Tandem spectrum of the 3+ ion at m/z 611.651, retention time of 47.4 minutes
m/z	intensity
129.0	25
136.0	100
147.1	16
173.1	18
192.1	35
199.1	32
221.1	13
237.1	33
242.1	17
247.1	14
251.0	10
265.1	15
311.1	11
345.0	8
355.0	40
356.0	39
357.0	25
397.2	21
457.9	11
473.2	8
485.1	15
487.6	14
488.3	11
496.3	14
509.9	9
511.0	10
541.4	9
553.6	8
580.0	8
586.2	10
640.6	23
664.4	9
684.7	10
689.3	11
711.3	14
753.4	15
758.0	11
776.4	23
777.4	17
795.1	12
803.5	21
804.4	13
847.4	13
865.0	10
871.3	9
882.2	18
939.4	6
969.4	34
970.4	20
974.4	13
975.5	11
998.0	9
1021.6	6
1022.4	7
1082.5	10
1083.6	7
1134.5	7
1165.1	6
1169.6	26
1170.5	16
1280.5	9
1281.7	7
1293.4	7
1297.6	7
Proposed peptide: YTASLQSLSEQEVHLK
Est. probability: 99%
Formula: C80H129N21O28
Monoisotopic mass: 1831.9316 Da
Matched intensity: 44%
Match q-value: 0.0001
Measured neutral mass: 1831.931 Da
Residues the ladder does not order: Y1-T2, A3-L5, S9-E10, Q11-E12, H14-L15
Peak labels:
129.0	25	y1-H2O+
136.0	100	Y immonium
147.1	16	y1+
173.1	18	unassigned
192.1	35	unassigned
199.1	32	y3++
221.1	13	unassigned
237.1	33	a2+
242.1	17	y2-H2O+
247.1	14	b2-H2O+
251.0	10	unassigned
265.1	15	b2+
311.1	11	unassigned
345.0	8	unassigned
355.0	40	unassigned
356.0	39	unassigned
357.0	25	unassigned
397.2	21	y3+
457.9	11	unassigned
473.2	8	unassigned
485.1	15	y8++
487.6	14	unassigned
488.3	11	unassigned
496.3	14	y4+
509.9	9	unassigned
511.0	10	unassigned
541.4	9	unassigned
553.6	8	unassigned
580.0	8	unassigned
586.2	10	unassigned
640.6	23	unassigned
664.4	9	b6+
684.7	10	unassigned
689.3	11	unassigned
711.3	14	unassigned
753.4	15	y6+
758.0	11	unassigned
776.4	23	unassigned
777.4	17	unassigned
795.1	12	unassigned
803.5	21	unassigned
804.4	13	unassigned
847.4	13	b8-NH3+
865.0	10	unassigned
871.3	9	unassigned
882.2	18	unassigned
939.4	6	unassigned
969.4	34	y8+
970.4	20	y8+ M+1
974.4	13	unassigned
975.5	11	unassigned
998.0	9	unassigned
1021.6	6	unassigned
1022.4	7	unassigned
1082.5	10	y9+
1083.6	7	y9+ M+1
1134.5	7	unassigned
1165.1	6	unassigned
1169.6	26	y10+
1170.5	16	y10+ M+1
1280.5	9	unassigned
1281.7	7	unassigned
1293.4	7	unassigned
1297.6	7	y11+

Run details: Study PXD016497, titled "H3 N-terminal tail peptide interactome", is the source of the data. Biological source: Xenopus laevis. The protease here was trypsin. Spectra were recorded on Orbitrap Fusion using HCD fragmentation. Expect fragment mass errors of up to 0.5 m/z.